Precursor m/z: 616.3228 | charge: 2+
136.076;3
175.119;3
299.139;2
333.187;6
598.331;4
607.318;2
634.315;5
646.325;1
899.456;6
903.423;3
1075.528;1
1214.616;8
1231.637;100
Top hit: RGGVIDSVDASR
P(correct): 90%
Modified residues: none | Formula: C49H86N18O19 | Monoisotopic mass: 1230.6317 Da | Precursor mass error: -0.5 ppm | Bond coverage: 4 of 11 | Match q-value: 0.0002 | Source protein: DNA-directed RNA polymerase subunit beta (rpoB, Q51561) | Residues: 725-736 | Observed mass: 1230.631 Da | Order taken from the database: G2-D6, S7-D9, A10-S11
Peak labels: 175.119 [y(1)], 333.187 [y(3)], 598.331 [b(6)], 607.318 [prec-H2O 2+], 634.315 [y(6)], 899.456 [b(9)], 1075.528 [y(11)], 1231.637 [prec]

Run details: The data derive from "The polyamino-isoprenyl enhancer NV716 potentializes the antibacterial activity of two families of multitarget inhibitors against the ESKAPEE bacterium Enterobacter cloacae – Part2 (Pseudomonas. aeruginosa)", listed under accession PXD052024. The origin of the sample is Pseudomonas aeruginosa BWHPSA046. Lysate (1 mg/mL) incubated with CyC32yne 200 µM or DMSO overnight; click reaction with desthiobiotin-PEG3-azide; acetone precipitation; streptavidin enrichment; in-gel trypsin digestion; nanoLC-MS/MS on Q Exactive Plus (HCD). Recorded for this sample: strain: PAO1; material: total cell lysate; extract: streptavidin enrichment of desthiobiotin-clicked proteins. Peptides were generated by digestion with trypsin. Run on Q Exactive Plus. Fragment peaks have been charge-reduced to 1+ wherever their charge could be determined.